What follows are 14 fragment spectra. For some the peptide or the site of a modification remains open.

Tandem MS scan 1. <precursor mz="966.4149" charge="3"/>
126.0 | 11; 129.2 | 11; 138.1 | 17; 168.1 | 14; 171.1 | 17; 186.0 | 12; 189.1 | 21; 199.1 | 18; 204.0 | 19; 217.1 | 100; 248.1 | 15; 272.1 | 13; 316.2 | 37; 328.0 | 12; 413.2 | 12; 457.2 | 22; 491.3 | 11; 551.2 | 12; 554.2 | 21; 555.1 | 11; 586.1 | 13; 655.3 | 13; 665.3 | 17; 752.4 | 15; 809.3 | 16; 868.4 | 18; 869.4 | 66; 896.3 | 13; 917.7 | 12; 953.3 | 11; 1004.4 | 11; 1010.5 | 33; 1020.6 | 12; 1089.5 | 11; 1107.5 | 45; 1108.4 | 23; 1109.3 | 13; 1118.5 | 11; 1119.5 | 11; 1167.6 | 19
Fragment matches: nothing assigned
Potential peptides: unidentified
Measured neutral mass: 2896.223 Da

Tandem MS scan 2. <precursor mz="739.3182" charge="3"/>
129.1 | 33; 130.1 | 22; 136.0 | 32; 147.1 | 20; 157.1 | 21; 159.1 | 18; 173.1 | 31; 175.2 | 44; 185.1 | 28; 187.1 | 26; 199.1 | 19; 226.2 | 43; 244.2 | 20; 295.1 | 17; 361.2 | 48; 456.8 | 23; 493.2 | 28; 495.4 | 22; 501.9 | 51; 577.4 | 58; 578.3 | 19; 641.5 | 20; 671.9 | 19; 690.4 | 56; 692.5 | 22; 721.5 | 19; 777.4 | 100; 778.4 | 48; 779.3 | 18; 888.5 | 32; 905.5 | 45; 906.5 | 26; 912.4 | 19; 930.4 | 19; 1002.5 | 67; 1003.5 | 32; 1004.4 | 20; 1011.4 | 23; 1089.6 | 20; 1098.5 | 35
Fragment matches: 136.0 immonium Y; 157.1 b(2)-H3PO4; 159.1 immonium W; 175.2 y(1); 361.2 y(2); 501.9 y(8) 2+; 577.4 y(4); 578.3 y(4) iso1; 690.4 y(5); 777.4 y(6); 778.4 y(6) iso1; 888.5 y(7)-NH3; 905.5 y(7); 906.5 y(7) iso1; 930.4 b(10)-H3PO4; 1002.5 y(8); 1003.5 y(8) iso1; 1089.6 y(9)
Potential peptides: {"SS[Phospho]YSSQHGGGVSPQSLSEWR": "50%", "S[Phospho]SYSSQHGGGVSPQSLSEWR": "30%", "SSYS[Phospho]SQHGGGVSPQSLSEWR": "10%", "SSYSS[Phospho]QHGGGVSPQSLSEWR": "10%"}
The doubt is over which residue is modified.
Source protein: Membrane-associated phosphatidylinositol transfer protein 1 (Pitpnm1, O35954) | Measured neutral mass: 2214.933 Da

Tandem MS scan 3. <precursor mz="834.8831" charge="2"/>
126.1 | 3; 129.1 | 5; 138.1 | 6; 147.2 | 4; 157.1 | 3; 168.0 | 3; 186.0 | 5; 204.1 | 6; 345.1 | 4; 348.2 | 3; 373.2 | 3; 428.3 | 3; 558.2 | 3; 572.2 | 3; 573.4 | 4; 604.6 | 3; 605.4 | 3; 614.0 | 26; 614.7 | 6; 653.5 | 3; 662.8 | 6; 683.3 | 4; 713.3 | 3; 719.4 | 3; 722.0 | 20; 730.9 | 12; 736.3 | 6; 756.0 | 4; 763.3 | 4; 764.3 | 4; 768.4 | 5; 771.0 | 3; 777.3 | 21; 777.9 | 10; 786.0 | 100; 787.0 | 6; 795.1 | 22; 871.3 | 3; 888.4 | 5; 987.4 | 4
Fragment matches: 147.2 y(1); 373.2 b(3); 428.3 y(4)-H3PO4; 573.4 b(5); 614.0 b(11)-H3PO4 2+; 683.3 y(6)-H3PO4; 786.0 precursor-H3PO4 2+; 871.3 b(8)-NH3; 888.4 b(8); 987.4 b(9)
Potential peptides: {"RSEAEEGEVRT[Phospho]PTK": "98%"}
Elemental formula: C64H110N21O29P | Bond coverage: 5 of 13 | Source protein: Band 4.1-like protein 1 (Epb41l1, Q9Z2H5) | Measured neutral mass: 1667.752 Da | Residues the ladder does not order: R1-E3, A4-E5, E6-E8, R10-T13

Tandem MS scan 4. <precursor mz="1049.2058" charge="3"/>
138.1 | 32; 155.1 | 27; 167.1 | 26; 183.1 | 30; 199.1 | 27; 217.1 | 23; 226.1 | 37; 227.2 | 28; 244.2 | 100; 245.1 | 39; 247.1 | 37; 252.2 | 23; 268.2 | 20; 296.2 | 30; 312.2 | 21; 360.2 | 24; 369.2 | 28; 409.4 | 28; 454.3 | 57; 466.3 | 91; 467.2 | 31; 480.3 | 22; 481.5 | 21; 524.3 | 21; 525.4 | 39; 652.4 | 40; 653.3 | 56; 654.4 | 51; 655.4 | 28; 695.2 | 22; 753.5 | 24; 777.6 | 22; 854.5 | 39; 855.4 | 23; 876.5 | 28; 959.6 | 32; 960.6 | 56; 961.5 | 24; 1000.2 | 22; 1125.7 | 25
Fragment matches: nothing assigned
Potential peptides: no confident match
Measured neutral mass: 3144.596 Da

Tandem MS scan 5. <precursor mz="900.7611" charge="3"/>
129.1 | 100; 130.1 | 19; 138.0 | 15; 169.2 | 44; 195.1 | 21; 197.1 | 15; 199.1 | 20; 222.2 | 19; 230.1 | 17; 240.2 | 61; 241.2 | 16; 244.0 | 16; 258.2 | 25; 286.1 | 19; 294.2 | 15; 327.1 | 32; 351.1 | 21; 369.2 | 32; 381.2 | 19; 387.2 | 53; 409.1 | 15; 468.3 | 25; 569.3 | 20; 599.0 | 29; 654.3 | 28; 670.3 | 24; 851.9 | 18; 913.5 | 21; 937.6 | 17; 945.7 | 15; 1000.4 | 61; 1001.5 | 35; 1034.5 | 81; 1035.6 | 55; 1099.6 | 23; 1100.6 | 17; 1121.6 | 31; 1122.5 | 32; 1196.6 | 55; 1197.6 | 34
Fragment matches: 129.1 y(1)-H2O; 230.1 a(2); 240.2 b(2)-H2O; 258.2 b(2); 294.2 y(2); 369.2 b(3)-H2O; 381.2 y(3); 387.2 b(3); 468.3 y(4); 569.3 y(5); 599.0 y(11) 2+; 670.3 y(6); 913.5 y(8); 945.7 y(18)-H3PO4 2+ or y(17) 2+; 1000.4 y(9); 1001.5 y(9) iso1; 1034.5 b(9)-H2O; 1035.6 b(9)-H2O iso1; 1099.6 y(10); 1100.6 y(10) iso1; 1121.6 b(10)-H2O; 1122.5 b(10)-NH3; 1196.6 y(11); 1197.6 y(11) iso1
Potential peptides: {"EKEPTKPLESPTS[Phospho]PVSNETTSSFK": "60%", "EKEPTKPLES[Phospho]PTSPVSNETTSSFK": "25%", "EKEPTKPLESPT[Phospho]SPVSNETTSSFK": "10%"}
The doubt is over which residue is modified.
Source protein: A-kinase anchor protein 12 (Akap12, Q9WTQ5) | Measured neutral mass: 2699.261 Da

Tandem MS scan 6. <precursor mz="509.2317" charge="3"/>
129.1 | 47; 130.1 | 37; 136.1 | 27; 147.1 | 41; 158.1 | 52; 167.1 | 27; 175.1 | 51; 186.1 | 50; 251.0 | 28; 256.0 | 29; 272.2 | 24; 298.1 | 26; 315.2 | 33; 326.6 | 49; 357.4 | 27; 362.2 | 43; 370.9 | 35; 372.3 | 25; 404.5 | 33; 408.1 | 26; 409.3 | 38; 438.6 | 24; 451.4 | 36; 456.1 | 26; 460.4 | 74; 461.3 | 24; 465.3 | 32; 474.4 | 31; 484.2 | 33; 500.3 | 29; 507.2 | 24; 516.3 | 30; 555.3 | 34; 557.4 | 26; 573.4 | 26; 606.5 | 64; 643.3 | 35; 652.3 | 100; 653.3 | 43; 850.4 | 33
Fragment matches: 158.1 a(2); 175.1 y(1); 186.1 b(2); 298.1 b(3)-NH3; 315.2 b(3); 326.6 y(6) 2+; 404.5 y(11) 3+; 460.4 y(9)-H3PO4 2+; 484.2 y(4); 500.3 y(9)-H2O 2+; 555.3 y(5); 557.4 b(11) 2+ or y(11)-H3PO4 2+; 606.5 y(11) 2+; 652.3 y(6); 653.3 y(6) iso1; 850.4 y(8)
Potential peptides: {"NAEPPS[Phospho]PTPAAHTR": "85%", "NAEPPSPT[Phospho]PAAHTR": "10%"}
The doubt is over which residue is modified.
Elemental formula: C61H97N20O24P | Bond coverage: 7 of 13 | Source protein: Adenylate cyclase type 6 (Adcy6, Q01341) | Measured neutral mass: 1524.673 Da | Residues the ladder does not order: N1-A2, P4-S6, P7-T8, A11-T13

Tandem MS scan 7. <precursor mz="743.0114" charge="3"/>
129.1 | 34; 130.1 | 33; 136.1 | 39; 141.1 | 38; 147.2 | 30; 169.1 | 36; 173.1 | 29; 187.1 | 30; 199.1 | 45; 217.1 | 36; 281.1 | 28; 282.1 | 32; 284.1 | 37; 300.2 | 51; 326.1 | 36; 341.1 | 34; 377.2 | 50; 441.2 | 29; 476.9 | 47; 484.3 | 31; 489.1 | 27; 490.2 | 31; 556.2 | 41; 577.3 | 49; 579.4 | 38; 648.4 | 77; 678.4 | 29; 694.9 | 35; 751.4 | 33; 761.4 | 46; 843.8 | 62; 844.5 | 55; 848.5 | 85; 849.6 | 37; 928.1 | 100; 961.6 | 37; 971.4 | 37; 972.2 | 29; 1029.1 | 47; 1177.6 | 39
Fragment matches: 129.1 y(1)-H2O; 147.2 y(1); 377.2 y(3); 441.2 b(10)-H3PO4 2+; 476.9 b(11)-H3PO4 2+; 490.2 y(4); 556.2 b(7)-H3PO4; 577.3 y(5); 648.4 y(6); 751.4 b(8); 761.4 y(7); 848.5 y(8); 849.6 y(8) iso1; 961.6 y(9); 1177.6 y(11)
Potential peptides: {"GSPTGSS[Phospho]PNNASELSLASLTEK": "55%", "GS[Phospho]PTGSSPNNASELSLASLTEK": "25%", "GSPTGS[Phospho]SPNNASELSLASLTEK": "15%", "GSPT[Phospho]GSSPNNASELSLASLTEK": "5%"}
The doubt is over which residue is modified.
Source protein: Cytospin-B (Specc1, Q5SXY1) | Measured neutral mass: 2226.012 Da

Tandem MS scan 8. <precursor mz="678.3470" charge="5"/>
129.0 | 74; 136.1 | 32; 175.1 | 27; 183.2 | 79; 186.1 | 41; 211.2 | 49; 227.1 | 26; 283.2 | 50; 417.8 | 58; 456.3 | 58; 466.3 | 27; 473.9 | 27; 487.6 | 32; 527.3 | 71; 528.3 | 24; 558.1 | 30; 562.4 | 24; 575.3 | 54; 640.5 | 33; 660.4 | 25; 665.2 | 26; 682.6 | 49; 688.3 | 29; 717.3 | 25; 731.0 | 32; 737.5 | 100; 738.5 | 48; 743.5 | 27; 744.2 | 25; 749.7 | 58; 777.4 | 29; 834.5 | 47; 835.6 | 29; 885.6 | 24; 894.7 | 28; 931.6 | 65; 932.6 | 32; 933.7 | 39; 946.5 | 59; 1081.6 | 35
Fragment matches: nothing assigned
Potential peptides: no reliable match
Measured neutral mass: 3386.699 Da

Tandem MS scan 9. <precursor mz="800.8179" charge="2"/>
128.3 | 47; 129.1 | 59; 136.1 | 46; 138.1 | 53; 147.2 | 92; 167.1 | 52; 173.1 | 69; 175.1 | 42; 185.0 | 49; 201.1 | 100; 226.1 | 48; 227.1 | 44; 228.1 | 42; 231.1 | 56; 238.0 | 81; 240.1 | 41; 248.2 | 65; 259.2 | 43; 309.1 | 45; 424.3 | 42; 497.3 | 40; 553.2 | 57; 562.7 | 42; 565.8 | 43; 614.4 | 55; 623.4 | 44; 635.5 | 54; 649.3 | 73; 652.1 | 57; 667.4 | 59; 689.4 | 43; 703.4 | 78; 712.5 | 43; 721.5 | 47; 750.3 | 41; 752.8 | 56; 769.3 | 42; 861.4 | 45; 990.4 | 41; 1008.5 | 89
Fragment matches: 147.2 y(1); 173.1 a(2); 201.1 b(2); 248.2 y(2); 424.3 b(5)-H3PO4; 635.5 y(5); 750.3 y(6); 1008.5 y(8)
Potential peptides: {"VTGS[Phospho]PAEEDEEETK": "75%", "VT[Phospho]GSPAEEDEEETK": "20%"}
The doubt is over which residue is modified.
Source protein: Coilin (Coil, Q5SU73) | Measured neutral mass: 1599.621 Da

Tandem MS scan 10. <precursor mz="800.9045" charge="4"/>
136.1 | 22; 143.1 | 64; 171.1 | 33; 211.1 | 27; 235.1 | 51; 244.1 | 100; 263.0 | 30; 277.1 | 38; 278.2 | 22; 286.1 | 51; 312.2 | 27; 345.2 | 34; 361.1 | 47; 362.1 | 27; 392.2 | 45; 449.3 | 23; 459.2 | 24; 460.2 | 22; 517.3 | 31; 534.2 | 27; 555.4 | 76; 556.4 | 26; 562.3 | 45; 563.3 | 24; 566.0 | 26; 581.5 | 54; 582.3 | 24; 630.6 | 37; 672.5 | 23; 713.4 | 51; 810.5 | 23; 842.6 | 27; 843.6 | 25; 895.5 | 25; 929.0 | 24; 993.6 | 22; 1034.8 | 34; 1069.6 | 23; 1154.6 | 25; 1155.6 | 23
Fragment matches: nothing assigned
Potential peptides: no reliable match
Measured neutral mass: 3199.589 Da

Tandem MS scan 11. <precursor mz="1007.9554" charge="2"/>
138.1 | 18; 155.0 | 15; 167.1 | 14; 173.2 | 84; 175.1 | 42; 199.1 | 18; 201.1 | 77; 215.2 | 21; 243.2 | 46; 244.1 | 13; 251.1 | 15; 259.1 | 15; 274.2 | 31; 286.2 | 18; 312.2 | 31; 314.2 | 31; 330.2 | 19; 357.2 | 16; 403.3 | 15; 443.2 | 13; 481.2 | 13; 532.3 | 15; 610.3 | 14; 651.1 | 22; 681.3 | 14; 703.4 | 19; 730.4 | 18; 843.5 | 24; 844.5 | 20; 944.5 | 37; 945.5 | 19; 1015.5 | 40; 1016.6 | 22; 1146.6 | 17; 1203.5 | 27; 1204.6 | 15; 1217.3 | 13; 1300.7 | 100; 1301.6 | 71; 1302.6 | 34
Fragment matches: 173.2 a(2); 175.1 y(1); 201.1 b(2); 274.2 y(2); 286.2 a(3); 314.2 b(3); 403.3 y(3); 443.2 b(4); 532.3 y(4); 651.1 y(12)-H3PO4 2+ or y(11) 2+; 730.4 y(6)-H3PO4; 843.5 y(7)-H3PO4; 944.5 y(8)-H3PO4; 945.5 y(8)-H3PO4 iso1; 1015.5 y(9)-H3PO4; 1016.6 y(9)-H3PO4 iso1; 1146.6 y(10)-H3PO4; 1203.5 y(11)-H3PO4; 1204.6 y(11)-H3PO4 iso1; 1300.7 y(12)-H3PO4
Potential peptides: {"SILESSPGMATLS[Phospho]EEEVR": "95%"}
Elemental formula: C80H136N21O35PS | Bond coverage: 7 of 17 | Source protein: Calcitonin (Calca, P70160) | Measured neutral mass: 2013.896 Da | Residues the ladder does not order: S1-I2, S5-E14

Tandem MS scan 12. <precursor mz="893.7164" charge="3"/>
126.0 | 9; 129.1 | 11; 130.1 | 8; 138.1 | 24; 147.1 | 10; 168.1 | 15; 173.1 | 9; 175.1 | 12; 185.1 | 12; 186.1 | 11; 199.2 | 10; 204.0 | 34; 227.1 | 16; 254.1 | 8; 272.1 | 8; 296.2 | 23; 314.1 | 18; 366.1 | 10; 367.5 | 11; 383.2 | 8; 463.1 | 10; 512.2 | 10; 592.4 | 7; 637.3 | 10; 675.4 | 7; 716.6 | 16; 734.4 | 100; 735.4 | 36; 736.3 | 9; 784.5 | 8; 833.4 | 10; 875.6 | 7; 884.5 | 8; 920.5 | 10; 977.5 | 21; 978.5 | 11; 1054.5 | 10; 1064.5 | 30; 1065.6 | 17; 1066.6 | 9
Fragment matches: nothing assigned
Potential peptides: no confident match
Measured neutral mass: 2678.127 Da

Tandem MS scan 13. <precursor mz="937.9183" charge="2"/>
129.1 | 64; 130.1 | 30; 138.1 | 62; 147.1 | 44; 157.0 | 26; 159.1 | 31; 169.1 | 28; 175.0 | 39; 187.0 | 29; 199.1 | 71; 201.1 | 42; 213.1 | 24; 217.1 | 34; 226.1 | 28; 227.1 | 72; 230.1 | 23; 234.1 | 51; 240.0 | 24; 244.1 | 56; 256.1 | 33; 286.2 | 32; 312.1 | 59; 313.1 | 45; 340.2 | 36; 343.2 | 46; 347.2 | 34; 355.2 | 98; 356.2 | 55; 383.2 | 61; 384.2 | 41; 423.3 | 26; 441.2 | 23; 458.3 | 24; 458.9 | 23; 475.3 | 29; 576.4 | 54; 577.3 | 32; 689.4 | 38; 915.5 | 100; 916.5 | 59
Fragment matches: 129.1 y(1)-H2O; 147.1 y(1); 159.1 a(2); 169.1 b(2)-H2O; 187.0 b(2); 234.1 y(2); 256.1 b(3)-H3PO4; 343.2 b(4)-H3PO4; 347.2 y(3); 423.3 b(4)-H2O; 441.2 b(4); 458.3 y(4)-NH3 or y(8) 2+; 475.3 y(4); 576.4 y(5); 689.4 y(6); 915.5 y(8); 916.5 y(8) iso1
Potential peptides: {"VSS[Phospho]SSSESEPELTQLSK": "35%", "VS[Phospho]SSSSESEPELTQLSK": "20%", "VSSS[Phospho]SSESEPELTQLSK": "15%", "VSSSSS[Phospho]ESEPELTQLSK": "10%"}
The doubt is over which residue is modified.
Measured neutral mass: 1873.822 Da

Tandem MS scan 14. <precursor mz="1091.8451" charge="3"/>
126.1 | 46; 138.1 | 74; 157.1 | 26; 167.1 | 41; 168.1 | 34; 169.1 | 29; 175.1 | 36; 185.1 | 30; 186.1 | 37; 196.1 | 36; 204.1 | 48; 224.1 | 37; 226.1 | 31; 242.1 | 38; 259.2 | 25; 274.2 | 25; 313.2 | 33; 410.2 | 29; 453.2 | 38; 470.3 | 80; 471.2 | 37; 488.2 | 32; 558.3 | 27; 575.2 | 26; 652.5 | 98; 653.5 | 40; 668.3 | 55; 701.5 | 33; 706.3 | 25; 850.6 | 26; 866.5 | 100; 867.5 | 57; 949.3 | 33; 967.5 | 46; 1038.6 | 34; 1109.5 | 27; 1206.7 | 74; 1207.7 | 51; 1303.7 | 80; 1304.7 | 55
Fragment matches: nothing assigned
Potential peptides: no peptide assigned
Measured neutral mass: 3272.513 Da

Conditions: The sample was taken from Mus musculus. The mass spectrometer used for acquisition was Orbitrap Fusion Lumos. The fragment scans are low resolution (about ±0.5 m/z).